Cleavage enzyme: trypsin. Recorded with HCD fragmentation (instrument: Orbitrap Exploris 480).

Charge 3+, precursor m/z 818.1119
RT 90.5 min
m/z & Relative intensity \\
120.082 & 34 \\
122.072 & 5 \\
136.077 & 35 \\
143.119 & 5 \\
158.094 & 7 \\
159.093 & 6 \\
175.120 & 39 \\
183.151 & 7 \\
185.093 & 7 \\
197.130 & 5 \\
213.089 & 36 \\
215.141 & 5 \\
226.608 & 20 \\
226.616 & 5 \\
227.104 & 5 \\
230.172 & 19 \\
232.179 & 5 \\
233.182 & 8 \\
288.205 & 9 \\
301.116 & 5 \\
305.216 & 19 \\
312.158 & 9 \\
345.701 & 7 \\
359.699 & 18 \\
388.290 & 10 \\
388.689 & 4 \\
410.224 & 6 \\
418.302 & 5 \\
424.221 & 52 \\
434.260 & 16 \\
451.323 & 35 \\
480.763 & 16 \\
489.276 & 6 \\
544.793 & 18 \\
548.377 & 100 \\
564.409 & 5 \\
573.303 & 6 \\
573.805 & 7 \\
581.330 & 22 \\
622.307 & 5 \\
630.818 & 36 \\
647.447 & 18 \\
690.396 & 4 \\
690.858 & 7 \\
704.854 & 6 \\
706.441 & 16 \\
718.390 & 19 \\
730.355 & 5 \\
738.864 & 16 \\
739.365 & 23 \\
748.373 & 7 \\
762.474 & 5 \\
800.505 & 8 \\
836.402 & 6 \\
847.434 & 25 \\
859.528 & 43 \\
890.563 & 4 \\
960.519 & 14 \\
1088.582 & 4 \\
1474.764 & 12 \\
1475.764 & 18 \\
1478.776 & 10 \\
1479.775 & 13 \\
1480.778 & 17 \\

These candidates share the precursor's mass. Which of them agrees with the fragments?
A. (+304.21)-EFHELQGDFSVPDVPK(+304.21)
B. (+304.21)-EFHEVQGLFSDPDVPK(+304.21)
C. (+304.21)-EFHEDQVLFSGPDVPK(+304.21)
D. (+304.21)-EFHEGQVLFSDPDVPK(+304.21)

Pick A, (+304.21)-EFHELQGDFSVPDVPK(+304.21). b and y ions that find a matching peak: 17 for A, 12 for B, 11 for C and 12 for D.

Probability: 0.99
Explained peaks: 120.082 -> Imm-F, 185.093 -> int(PD-28), 197.130 -> int(VP), 213.089 -> int(PD), 301.116 -> int(QGD), 305.216 -> intact tag, 312.158 -> int(VPD), 359.699 -> b3(2+), 424.221 -> b4(2+), 434.260 -> b1, 451.323 -> y1, 480.763 -> b5(2+), 544.793 -> b6(2+), 548.377 -> y2, 573.303 -> b7(2+), 573.805 -> b7(2+) iso1, 581.330 -> b2, 622.307 -> b8-17(2+), 630.818 -> b8(2+), 647.447 -> y3, 690.396 -> a3, 718.390 -> b3, 738.864 -> b10-18(2+), 739.365 -> b10-18(2+) iso1, 762.474 -> y4, 847.434 -> b4, 859.528 -> y5, 960.519 -> b5, 1088.582 -> b6